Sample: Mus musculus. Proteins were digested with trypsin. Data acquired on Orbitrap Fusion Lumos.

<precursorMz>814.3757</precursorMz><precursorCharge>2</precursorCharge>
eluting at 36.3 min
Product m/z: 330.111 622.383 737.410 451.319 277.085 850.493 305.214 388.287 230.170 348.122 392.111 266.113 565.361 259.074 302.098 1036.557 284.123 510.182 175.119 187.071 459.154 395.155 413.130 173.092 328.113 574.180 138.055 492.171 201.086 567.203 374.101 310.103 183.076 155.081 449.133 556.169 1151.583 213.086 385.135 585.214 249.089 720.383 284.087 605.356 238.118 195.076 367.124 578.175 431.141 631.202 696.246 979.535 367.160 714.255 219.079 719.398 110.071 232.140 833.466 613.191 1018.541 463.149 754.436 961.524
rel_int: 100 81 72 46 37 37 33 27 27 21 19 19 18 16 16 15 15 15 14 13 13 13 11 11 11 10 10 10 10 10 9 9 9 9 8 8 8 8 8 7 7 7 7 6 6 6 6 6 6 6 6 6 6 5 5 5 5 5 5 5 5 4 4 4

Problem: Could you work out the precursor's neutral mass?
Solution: Take the m/z, subtract 1.00728, multiply what remains by 2, and you get 1626.737 Da.

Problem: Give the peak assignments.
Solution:
mz,ion
330.111,b3-H2O
622.383,y3
737.410,y4
451.319,y1
277.085,internal M[+15.9949]E
850.493,y5
305.214,tag ion
348.122,b3
392.111,internal M[+15.9949]ED
565.361,y2
259.074,internal M[+15.9949]E-H2O
302.098,internal EDG
1036.557,y7
284.123,b3-CH4SO
187.071,internal GE
459.154,b4-H2O
173.092,a2
574.180,b5-H2O
201.086,b2
374.101,internal M[+15.9949]ED-H2O
183.076,b2-H2O
449.133,internal M[+15.9949]EDG
1151.583,y8
585.214,b6-CH4SO
249.089,internal M[+15.9949]E-CO
720.383,y4-NH3
284.087,internal EDG-H2O
605.356,y3-NH3
431.141,internal EDGE
631.202,b6-H2O
979.535,y6
714.255,b7-CH4SO
219.079,internal AM[+15.9949]
719.398,y4-H2O
833.466,y5-NH3
1018.541,y7-H2O
463.149,internal AM[+15.9949]ED
961.524,y6-H2O

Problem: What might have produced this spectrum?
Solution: EAM[+15.9949]EDGEIDGNK[+304.2071], firm, 99%

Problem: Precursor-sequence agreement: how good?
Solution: Compared with the calculated m/z (814.3757), the error amounts to 0.0 ppm.

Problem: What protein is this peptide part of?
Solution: Nucleolin (Ncl, P09405), residues 625 to 636.